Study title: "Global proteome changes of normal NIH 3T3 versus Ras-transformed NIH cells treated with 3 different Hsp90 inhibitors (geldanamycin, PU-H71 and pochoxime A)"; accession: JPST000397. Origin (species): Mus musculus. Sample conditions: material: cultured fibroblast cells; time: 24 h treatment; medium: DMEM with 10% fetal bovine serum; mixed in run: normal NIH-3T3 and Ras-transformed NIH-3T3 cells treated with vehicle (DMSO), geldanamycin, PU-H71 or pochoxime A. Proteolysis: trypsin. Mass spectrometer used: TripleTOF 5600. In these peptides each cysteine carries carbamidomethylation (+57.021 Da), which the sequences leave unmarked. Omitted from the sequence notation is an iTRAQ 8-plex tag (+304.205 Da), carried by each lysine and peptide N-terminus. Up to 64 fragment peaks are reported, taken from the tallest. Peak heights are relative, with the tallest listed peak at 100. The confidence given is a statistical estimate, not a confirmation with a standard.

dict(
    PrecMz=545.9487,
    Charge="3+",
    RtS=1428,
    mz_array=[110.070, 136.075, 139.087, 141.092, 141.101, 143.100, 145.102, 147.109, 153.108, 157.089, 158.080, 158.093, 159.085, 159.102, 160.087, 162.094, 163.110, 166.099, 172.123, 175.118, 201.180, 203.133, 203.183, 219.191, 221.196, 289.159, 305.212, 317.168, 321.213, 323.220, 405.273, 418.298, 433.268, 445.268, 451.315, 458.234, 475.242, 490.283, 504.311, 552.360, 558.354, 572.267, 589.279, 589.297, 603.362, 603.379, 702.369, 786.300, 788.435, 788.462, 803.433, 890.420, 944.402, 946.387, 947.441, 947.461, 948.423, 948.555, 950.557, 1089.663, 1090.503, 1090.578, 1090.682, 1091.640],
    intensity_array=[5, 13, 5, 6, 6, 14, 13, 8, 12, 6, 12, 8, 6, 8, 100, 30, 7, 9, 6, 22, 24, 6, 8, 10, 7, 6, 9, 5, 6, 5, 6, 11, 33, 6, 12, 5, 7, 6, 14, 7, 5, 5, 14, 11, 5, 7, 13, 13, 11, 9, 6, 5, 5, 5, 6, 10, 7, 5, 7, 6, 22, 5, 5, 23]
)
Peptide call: QQQGGMINWNR (prob. 99%)
Modifications: only the fixed ones
Theoretical neutral mass: 1634.8254 Da
Precursor error: -0.7 ppm
Matched intensity: 21%
Bonds covered: 9 of 10
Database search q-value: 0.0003
Protein's organism: Mus musculus
Observed mass: 1634.824 Da
Labelled peaks: y1-NH3 = 158.093, y1 = 175.118, y2 = 289.159, intact tag = 305.212, a1 = 405.273, b1 = 433.268, y3 = 475.242, y4-NH3 = 572.267, y4 = 589.279, y5 = 702.369, b5 = 803.433, y7 = 890.420, y8 = 947.461